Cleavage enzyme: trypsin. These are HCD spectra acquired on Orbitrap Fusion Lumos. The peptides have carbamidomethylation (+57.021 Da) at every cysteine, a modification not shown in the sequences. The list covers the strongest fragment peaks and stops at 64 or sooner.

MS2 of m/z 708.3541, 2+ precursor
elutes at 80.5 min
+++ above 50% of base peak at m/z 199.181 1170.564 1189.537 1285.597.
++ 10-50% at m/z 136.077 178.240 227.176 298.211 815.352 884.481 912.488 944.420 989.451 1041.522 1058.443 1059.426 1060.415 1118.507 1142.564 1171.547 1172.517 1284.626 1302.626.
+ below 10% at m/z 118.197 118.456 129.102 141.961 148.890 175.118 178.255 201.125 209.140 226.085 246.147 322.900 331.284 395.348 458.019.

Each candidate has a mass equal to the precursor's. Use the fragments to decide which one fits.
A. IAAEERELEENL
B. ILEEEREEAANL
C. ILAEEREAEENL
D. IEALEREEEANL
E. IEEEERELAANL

Final answer: C, ILAEEREAEENL.

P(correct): 99%
Explained peaks: 199.181 [a2] | 227.176 [b2] | 246.147 [y2] | 298.211 [b3] | 884.481 [a8] | 912.488 [b8] | 989.451 [y8] | 1041.522 [b9] | 1118.507 [y9] | 1170.564 [b10] | 1172.517 [y10-NH3] | 1189.537 [y10] | 1284.626 [b11] | 1285.597 [y11-NH3] | 1302.626 [y11]